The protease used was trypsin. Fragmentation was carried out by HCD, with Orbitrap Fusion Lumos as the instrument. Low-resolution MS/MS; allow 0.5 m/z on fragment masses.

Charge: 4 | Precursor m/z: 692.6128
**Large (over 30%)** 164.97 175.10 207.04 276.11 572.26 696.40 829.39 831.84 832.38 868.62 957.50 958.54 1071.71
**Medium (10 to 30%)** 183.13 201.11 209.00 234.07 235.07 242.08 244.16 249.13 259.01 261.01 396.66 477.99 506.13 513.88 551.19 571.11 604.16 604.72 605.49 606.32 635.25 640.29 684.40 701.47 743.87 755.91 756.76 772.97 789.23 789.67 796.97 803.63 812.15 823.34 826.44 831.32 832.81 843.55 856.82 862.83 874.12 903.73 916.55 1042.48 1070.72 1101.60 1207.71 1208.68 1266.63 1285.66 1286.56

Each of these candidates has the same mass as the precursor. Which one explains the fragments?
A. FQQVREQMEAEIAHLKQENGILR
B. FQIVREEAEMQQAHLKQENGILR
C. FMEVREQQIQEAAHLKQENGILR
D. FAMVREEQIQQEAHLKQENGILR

Chosen: A (FQQVREQMEAEIAHLKQENGILR). Matches among the b and y ions: 18 for A, 15 for B, 14 for C and 15 for D.

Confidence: 0.99
Matched peaks: y8 957.50; y21+++ 831.84; b2 276.11; y7 829.39; y8 13C 958.54; y12++ 696.40; y5 572.26; y1 175.10; y22+++ 874.12; y9 1070.72; y10 1207.71; y6 701.47; b7 916.55; y10 13C 1208.68; y3++ 201.11; y19+++ 755.91